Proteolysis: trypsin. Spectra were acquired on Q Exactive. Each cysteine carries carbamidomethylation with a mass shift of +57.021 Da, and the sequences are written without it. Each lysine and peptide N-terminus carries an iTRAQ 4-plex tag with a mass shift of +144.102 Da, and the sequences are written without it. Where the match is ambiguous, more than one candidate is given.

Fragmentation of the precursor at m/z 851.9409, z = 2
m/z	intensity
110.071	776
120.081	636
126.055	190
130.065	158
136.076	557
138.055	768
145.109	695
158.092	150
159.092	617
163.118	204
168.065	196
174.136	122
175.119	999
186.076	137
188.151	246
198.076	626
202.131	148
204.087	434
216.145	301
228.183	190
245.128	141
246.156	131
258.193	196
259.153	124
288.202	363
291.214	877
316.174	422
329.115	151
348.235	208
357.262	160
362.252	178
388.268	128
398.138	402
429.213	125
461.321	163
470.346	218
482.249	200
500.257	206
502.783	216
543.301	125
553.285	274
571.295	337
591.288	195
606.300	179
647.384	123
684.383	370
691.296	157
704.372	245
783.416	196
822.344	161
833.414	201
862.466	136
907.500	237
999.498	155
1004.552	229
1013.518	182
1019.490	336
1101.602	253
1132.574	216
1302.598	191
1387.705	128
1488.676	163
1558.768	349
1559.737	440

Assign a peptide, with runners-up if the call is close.
GGGPSALWEITWER
Estimated probability: 99%

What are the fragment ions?
y1 175.119, cleaved tag 145.109, imm. W 159.092, b3 316.174, b7 684.383, b6 571.295, y7 1019.490, b6-H2O 553.285, y5 704.372, y8 1132.574, b5 500.257, y6 833.414, b5-H2O 482.249, y4 591.288, b9 999.498, y1-NH3 158.092, b1 202.131, y11 1387.705, internal LWE 429.213, a6 543.301, b2 259.153, a1 174.136

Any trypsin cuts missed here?
The peptide contains none.

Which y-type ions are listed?
y1, y4, y5, y6, y7, y8 and y11.